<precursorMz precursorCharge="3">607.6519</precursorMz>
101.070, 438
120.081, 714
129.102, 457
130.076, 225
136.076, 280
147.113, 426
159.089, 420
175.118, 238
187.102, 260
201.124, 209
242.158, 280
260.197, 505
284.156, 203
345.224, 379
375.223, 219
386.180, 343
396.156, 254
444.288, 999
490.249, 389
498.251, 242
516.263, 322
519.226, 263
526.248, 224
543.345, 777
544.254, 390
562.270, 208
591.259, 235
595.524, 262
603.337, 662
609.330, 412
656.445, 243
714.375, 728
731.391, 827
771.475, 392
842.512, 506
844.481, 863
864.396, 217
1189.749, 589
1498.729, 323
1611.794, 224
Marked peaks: 147.113 -> y1, 260.197 -> y2, 375.223 -> y3, 490.249 -> y4, 603.337 -> y5, 731.391 -> y6, 844.481 -> y7, 386.180 -> b3, 864.396 -> b7, 129.102 -> y1-H2O, 714.375 -> y6-NH3, 101.070 -> imm. Q, 136.076 -> imm. Y, 159.089 -> imm. W
Suggested sequence: WAQYLDSLLQLDDLK - secure
Modified residues: none
Calculated mass: 1819.9356 Da
Precursor error: -1.0 ppm
Neutral mass: 1819.934 Da

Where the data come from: Peptides were generated by digestion with trypsin.